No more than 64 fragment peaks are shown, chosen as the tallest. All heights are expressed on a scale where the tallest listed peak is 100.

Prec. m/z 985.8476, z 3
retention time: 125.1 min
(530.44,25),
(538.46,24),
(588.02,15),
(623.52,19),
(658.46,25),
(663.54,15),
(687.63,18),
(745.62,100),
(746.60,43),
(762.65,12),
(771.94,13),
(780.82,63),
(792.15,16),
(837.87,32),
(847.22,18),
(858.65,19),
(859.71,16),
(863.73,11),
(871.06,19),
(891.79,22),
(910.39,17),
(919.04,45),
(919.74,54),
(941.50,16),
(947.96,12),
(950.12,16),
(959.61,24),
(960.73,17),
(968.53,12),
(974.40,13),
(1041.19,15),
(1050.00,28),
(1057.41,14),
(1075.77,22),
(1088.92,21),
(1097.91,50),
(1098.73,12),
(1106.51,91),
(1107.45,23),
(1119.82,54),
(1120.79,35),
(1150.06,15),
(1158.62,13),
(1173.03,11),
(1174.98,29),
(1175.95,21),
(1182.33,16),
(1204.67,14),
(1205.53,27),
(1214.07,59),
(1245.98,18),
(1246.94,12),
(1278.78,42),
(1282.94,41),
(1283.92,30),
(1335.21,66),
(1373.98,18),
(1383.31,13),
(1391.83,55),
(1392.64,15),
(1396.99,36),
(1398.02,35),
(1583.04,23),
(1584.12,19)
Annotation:
530.44,y4+
658.46,y5+
745.62,y6+
858.65,y7+
959.61,y8+
1119.82,y9+
1282.94,y10+
1396.99,y11+
1583.04,y12+
792.15,y12++
891.79,y14++
1097.91,y18++
762.65,b4+
1075.77,b7+
538.46,b7++
1174.98,b8+
588.02,b8++
1245.98,b9+
623.52,b9++
1373.98,b10+
687.63,b10++
780.82,b11++
837.87,b12++
919.04,b13++
1050.00,b15++
1106.51,b16++
1150.06,b17++
1214.07,b18++
1088.92,y18-H2O++
910.39,b13-H2O++
746.60,y6+ isotope
960.73,y8+ isotope
1120.79,y9+ isotope
1175.95,b8+ isotope
1246.94,b9+ isotope
1283.92,y10+ isotope
1398.02,y11+ isotope
1584.12,y12+ isotope
Proposed peptide: VDK[TMTpro]DAELVAQWNYC[Carbamidomethyl]TLSQEILR
Posterior probability: 0.99
Mods: a TMTpro tag on K3 and carbamidomethylation on C14
Molecular formula: C124[13C]7H208N32[15N]2O41S
Precursor error: +2.6 ppm
Intensity explained: 68%
Backbone bonds with an ion: 13 of 21
Protein match: Replication termination factor 2 (RTF2, Q9BY42)
Residues: 24-45
Organism: Homo sapiens
Order taken from the database: V1-D4, A5-L7, E19-R22

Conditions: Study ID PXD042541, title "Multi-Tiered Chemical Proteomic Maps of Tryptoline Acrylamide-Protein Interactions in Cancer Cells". Sample origin: Homo sapiens. Experimental condition: strain: Ramos; material: cells. Protease for the digest: trypsin. Method used for fragmentation: CID. Fragment m/z values are accurate only to about 0.5.